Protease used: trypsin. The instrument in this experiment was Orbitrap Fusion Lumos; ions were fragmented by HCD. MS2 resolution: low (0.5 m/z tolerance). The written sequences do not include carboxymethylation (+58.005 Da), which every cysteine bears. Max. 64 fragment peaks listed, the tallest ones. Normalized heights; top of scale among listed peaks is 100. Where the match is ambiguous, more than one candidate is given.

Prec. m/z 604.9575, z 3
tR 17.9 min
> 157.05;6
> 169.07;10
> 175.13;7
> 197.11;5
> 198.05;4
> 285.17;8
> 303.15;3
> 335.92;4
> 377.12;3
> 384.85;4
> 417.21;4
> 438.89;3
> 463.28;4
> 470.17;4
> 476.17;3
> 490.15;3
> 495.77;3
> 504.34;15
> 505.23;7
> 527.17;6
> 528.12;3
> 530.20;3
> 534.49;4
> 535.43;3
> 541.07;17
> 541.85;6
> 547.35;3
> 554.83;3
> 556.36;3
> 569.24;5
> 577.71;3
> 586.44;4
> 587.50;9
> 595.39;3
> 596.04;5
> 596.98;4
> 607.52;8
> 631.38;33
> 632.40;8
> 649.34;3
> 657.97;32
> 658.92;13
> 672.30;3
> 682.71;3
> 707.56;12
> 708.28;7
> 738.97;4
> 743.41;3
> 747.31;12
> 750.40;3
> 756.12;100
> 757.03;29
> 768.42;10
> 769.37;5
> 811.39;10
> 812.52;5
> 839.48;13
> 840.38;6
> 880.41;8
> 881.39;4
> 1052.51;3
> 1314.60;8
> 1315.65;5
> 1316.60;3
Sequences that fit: {"SSQPVTCNVAHPATNTK": 0.99}
PTMs: only the fixed ones | Calculated mass: 1811.8472 Da | Matched intensity: 63% | Bond coverage: 10 of 16 | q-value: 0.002 | Precursor neutral mass: 1811.851 Da | Residues the ladder does not order: N8-V9, P12-A13, T14-K17
Marked peaks: {"157.05": "b2-18", "175.13": "b2", "285.17": "b3-18", "303.15": "b3", "384.85": "y7^2", "463.28": "y4", "504.34": "y14^3", "541.07": "y15-18^3", "607.52": "y11^2", "631.38": "y6", "632.40": "y6 iso1", "657.97": "y12^2", "707.56": "y13^2", "743.41": "b7-18", "747.31": "y14-17^2 or y14-18^2", "750.40": "y7-18", "756.12": "y14^2", "768.42": "y7", "769.37": "y7 iso1", "811.39": "y15-17^2 or y15-18^2", "839.48": "y8", "840.38": "y8 iso1", "1052.51": "y10", "1314.60": "y12", "1315.65": "y12 iso1"}